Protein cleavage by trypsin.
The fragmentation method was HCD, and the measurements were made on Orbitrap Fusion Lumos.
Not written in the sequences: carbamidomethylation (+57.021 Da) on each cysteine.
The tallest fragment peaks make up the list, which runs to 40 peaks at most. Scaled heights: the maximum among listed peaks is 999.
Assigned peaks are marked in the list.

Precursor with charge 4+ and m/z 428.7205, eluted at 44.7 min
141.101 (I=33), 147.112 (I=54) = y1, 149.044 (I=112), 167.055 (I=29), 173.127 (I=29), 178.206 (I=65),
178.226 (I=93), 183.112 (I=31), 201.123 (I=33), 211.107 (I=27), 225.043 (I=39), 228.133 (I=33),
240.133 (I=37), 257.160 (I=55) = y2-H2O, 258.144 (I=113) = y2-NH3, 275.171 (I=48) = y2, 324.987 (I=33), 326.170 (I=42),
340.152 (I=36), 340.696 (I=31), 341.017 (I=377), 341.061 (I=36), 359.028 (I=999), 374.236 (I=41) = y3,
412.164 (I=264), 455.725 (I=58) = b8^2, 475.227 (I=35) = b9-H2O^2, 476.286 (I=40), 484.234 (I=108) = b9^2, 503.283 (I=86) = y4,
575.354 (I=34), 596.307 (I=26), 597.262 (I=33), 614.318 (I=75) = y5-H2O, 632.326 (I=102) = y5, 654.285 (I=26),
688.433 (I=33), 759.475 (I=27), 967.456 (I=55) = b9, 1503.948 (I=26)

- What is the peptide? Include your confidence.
  AK(+114.04)GHSLSDGLEEVQK (secure)

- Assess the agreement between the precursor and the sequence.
  Theory gives m/z 428.7207; the error is then -0.5 ppm.

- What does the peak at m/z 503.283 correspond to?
  m/z 503.283 is due to y4, that is, the last 4 residues (EVQK), charge 1+.

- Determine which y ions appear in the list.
  y1, y2, y3, y4 and y5.

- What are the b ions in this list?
  b8 and b9.